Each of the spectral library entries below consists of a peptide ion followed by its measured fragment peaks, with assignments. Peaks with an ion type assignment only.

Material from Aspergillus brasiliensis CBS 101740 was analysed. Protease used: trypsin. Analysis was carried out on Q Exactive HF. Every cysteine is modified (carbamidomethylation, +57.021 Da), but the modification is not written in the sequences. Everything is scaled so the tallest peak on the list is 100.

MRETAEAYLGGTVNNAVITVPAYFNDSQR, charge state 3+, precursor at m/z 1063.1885
390.209|7 [y3]
549.255|10 [y9++]
718.319|4 [b6]
766.355|3 [y6]
789.351|6 [b7]
795.862|3 [b15-NH3++]
804.381|6 [b15++]
831.378|4 [b16-NH3++]
839.895|26 [b16++]
929.406|4 [y7]
952.416|10 [b8]
1000.448|4 [y8]
1037.503|3 [b20-NH3++]
1065.502|11 [b9]
1080.474|4 [y9-NH3]
1097.498|100 [y9]
1122.505|4 [b10]
1179.529|4 [b11]
1196.557|10 [y10]
1297.613|23 [y11]
1351.662|3 [a13]
1379.643|7 [b13]
1410.706|19 [y12]
1509.759|7 [y13]
1777.838|5 [b17]
Match probability: 99%